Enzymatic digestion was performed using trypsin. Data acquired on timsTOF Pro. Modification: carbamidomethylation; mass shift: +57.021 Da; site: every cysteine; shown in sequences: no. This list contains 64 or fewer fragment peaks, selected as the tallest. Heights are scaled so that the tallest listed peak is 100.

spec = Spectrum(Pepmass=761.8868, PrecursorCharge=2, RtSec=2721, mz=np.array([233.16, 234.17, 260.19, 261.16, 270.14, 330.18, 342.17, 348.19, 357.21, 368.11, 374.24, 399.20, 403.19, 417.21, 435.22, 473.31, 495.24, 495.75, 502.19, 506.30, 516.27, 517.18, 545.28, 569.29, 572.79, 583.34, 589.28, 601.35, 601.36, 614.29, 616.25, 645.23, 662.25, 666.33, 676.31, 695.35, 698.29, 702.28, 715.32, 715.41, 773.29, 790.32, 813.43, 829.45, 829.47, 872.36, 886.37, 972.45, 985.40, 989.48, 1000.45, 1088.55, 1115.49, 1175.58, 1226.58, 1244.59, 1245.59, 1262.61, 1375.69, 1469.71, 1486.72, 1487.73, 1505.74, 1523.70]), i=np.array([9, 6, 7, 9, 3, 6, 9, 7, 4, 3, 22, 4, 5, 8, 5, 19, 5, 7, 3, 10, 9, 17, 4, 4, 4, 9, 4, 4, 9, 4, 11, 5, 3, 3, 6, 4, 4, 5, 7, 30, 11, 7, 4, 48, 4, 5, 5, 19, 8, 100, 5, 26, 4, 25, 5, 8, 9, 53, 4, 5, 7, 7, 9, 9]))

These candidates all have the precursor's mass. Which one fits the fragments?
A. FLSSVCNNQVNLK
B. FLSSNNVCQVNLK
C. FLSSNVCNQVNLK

A (FLSSVCNNQVNLK).

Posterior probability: 99%
Peaks accounted for: 233.16 a2 | 261.16 b2 | 330.18 b3-18 | 348.19 b3 | 357.21 y3-17 | 374.24 y3 | 417.21 b4-18 | 435.22 b4 | 473.31 y4 | 495.24 y8^2 | 516.27 b5-18 | 517.18 int CNNQ | 601.36 y5 | 676.31 b6-18 | 715.41 y6 | 829.45 y7 | 972.45 y8-17 | 989.48 y8 | 1088.55 y9 | 1175.58 y10 | 1244.59 y11-18 | 1245.59 y11-17 | 1262.61 y11 | 1375.69 y12